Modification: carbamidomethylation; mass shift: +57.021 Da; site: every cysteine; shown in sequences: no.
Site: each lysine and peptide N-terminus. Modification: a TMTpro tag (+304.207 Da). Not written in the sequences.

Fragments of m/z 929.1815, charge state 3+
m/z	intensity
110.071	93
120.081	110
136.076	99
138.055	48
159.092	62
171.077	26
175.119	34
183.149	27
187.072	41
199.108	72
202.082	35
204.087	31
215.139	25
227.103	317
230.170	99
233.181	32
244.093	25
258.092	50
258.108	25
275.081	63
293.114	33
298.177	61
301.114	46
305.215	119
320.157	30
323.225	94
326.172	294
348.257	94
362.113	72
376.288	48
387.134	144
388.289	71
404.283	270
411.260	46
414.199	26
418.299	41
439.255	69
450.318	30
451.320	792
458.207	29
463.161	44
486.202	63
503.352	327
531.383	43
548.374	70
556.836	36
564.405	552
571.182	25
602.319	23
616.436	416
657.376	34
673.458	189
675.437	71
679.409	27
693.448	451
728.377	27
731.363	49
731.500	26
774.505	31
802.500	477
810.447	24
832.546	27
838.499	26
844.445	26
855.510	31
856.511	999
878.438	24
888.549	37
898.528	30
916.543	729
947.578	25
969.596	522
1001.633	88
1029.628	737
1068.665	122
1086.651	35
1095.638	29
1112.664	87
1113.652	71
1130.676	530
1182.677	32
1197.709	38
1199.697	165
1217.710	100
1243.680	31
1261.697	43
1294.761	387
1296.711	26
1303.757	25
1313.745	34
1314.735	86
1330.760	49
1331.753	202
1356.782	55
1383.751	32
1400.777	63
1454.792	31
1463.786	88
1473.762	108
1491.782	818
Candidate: VVLGENLTSNCPEVIYEIK [99%]
Elemental formula: C112[13C]14H207N25[15N]4O38S | Monoisotopic mass: 2784.5229 Da | Precursor error: -0.1 ppm | Explained intensity: 86% | Cleavages seen: 18 of 18 | Neutral mass: 2784.523 Da
Matched peaks: Imm-Y = 136.076, int(GE) = 187.072, int(PE-CO) = 199.108, int(SN) = 202.082, int(LT) = 215.139, int(PE) = 227.103, int(EN) = 244.093, int(CP) = 258.092, int(NC) = 275.081, int(YE) = 293.114, int(GEN) = 301.114, cleaved tag = 305.215, int(PEV) = 326.172, int(SNC) = 362.113, a1 = 376.288, int(CPE) = 387.134, b1 = 404.283, int(LGEN) = 414.199, int(PEVI) = 439.255, y1 = 451.320, int(TSNC) = 463.161, int(CPEV) = 486.202, b2 = 503.352, y2 = 564.405, int(PEVIY) = 602.319, b3 = 616.436, b4 = 673.458, y3-H2O = 675.437, y3 = 693.448, int(PEVIYE) = 731.363, a5 = 774.505, b5 = 802.500, y4-H2O = 838.499, y4 = 856.511, a6 = 888.549, b6-H2O = 898.528, b6 = 916.543, y5 = 969.596, a7 = 1001.633, b7 = 1029.628, y6 = 1068.665, b8-H2O = 1112.664, b8-NH3 = 1113.652, b8 = 1130.676, y7 = 1197.709, b9-H2O = 1199.697, b9 = 1217.710, y8 = 1294.761, a10 = 1303.757, b10-H2O = 1313.745, b10-NH3 = 1314.735, b10 = 1331.753, y9 = 1454.792, a11 = 1463.786, b11-H2O = 1473.762, b11 = 1491.782

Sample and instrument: The analysed material came from Rattus norvegicus. Sample conditions: material: hippocampus; time: young adult (8 weeks old at start); tmt mix: ethanol gavage and water gavage rats; fraction: 2. For digestion, trypsin was used. The spectra were recorded on Q Exactive HF.